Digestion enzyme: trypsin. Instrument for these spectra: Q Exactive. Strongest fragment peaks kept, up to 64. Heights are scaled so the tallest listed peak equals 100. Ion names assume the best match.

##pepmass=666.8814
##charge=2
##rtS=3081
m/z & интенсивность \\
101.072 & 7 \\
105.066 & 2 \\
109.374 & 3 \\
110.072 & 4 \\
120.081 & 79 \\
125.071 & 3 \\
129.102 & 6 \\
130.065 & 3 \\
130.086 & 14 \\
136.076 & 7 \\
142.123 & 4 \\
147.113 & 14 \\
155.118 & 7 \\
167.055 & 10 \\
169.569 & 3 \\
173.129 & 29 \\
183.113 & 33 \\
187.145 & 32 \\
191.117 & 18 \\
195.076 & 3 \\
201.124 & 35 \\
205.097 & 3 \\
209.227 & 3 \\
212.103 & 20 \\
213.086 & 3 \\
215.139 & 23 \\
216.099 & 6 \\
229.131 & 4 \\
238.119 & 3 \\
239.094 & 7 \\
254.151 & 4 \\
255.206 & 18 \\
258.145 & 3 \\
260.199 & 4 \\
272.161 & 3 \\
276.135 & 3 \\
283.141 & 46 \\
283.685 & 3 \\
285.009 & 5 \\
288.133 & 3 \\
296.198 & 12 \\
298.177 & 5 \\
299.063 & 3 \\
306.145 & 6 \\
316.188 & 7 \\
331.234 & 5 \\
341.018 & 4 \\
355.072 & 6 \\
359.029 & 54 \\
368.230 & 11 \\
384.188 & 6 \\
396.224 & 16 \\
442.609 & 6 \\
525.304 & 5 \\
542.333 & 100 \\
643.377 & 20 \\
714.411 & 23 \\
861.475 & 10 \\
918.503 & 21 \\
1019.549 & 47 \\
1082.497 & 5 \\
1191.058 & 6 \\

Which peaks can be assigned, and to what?
147.113 = y1 +K, 260.199 = y2 +I, 331.234 = y3 +A, 542.333 = y5 +PN, 643.377 = y6 +T, 714.411 = y7 +A, 861.475 = y8 +F, 918.503 = y9 +G, 1019.549 = y10 +T, 201.124 = b2 +VT, 129.102 = y1-H2O, 130.086 = y1-NH3, 525.304 = y5-NH3, 183.113 = b2-H2O, 296.198 = b3-H2O, 173.129 = a2, 187.145 = internal-TI-CO, 205.097 = internal-GF, 212.103 = internal-PN, 215.139 = internal-TI, 254.151 = internal-ITG-H2O, 272.161 = internal-ITG, 276.135 = internal-GFA, 283.141 = internal-PNA, 288.133 = internal-TGF-H2O, 298.177 = internal-TIT-H2O, 306.145 = internal-TGF, 316.188 = internal-TIT, 384.188 = internal-ATPN, 396.224 = internal-PNAI, 120.081 = imm(F)

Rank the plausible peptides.
VTITGFATPNAIK
Estimated confidence: near certain